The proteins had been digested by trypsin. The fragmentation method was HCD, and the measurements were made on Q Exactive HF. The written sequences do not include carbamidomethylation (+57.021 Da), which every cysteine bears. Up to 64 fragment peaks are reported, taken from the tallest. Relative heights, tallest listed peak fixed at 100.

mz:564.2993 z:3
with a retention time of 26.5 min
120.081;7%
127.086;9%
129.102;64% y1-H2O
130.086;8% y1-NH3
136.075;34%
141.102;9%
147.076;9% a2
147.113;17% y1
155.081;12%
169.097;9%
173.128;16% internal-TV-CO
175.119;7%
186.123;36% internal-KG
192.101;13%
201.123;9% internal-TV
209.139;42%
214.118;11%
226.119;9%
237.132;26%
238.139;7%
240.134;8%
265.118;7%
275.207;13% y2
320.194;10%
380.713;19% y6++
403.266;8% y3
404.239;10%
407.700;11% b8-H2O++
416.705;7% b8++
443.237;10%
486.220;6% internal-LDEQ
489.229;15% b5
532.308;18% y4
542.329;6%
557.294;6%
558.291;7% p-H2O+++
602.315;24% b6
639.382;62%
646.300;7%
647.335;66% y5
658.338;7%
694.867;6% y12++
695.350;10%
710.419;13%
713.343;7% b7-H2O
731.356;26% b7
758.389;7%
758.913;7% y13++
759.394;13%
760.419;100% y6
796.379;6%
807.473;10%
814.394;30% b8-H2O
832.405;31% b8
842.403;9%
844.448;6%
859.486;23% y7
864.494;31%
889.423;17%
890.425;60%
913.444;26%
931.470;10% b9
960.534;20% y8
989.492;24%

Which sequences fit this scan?
1. SSKGELETVLDEQKK, probability 0.99

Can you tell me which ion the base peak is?
It is y6 at m/z 760.419: the last 6 residues (LDEQKK), charge 1+.

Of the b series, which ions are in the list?
b5, b6, b7, b8 and b9.